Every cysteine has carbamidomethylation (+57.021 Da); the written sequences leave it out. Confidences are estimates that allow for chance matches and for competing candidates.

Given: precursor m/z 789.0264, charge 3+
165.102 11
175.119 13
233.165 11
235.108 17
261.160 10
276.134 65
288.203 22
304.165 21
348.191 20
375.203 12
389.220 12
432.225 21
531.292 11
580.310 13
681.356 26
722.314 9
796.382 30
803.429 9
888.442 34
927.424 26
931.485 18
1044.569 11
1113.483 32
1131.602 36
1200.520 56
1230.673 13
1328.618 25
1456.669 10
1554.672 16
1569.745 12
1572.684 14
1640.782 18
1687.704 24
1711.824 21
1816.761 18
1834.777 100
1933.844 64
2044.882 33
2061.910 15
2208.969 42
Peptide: (+43.01)-IFQVFDEDKSGEMDTYELR
Match confidence: 80%
Other candidates: none
Peak annotations:
175.119 → y1
276.134 → int FQ
288.203 → y2
304.165 → b2
375.203 → int FQV
432.225 → b3
531.292 → b4
580.310 → y4
681.356 → y5
796.382 → y6
927.424 → y7
1113.483 → y9
1200.520 → y10
1328.618 → y11
1554.672 → y13-H2O
1572.684 → y13
1687.704 → y14
1816.761 → y15-H2O
1834.777 → y15
1933.844 → y16
2044.882 → y17-NH3
2061.910 → y17
2208.969 → y18

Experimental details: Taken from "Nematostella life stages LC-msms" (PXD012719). Origin (species): Nematostella vectensis. Enzyme: trypsin. The spectra were recorded on Q Exactive. Processing: isotope clusters collapsed and converted to charge 1; other peaks left as measured.